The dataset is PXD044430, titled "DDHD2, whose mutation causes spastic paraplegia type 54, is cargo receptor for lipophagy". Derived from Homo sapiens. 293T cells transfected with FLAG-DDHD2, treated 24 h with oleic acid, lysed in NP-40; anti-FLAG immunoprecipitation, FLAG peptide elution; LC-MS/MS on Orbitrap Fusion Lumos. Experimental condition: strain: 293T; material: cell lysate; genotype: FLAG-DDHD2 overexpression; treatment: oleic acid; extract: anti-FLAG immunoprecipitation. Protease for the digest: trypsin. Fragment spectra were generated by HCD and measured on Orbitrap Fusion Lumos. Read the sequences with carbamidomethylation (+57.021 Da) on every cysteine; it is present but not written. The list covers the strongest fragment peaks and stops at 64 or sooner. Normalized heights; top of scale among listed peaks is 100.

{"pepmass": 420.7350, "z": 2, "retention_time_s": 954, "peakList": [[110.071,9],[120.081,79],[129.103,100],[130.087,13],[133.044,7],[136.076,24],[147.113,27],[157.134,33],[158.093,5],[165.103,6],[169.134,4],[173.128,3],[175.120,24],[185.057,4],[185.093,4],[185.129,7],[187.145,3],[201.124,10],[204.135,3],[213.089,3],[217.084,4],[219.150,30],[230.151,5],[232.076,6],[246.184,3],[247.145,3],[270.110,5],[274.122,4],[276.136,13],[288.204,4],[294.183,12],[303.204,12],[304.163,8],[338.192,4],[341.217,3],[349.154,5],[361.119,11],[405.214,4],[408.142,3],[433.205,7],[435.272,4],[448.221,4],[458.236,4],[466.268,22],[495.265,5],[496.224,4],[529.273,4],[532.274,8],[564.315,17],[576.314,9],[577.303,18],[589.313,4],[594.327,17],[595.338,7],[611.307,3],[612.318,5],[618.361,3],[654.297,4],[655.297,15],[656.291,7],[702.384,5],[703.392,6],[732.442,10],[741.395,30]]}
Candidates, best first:
  VFQYGVK (confidence 99%)
Mods: none
Monoisotopic mass: 839.4541 Da
Error: +1.6 ppm
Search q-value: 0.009
Protein: Chitobiosyldiphosphodolichol beta-mannosyltransferase (ALG1, Q9BT22)
Residues whose order the peaks leave open: none
Peak annotations: 147.11 y1+, 246.18 y2+, 303.20 y3+, 466.27 y4+, 594.33 y5+, 741.40 y6+, 247.15 b2+, 129.10 y1-H2O+, 130.09 y1-NH3+, 577.30 y5-NH3+, 219.15 a2+, 349.15 int. QYG, 448.22 int. QYGV, 496.22 int. FQYG, 120.08 imm F, 136.08 imm Y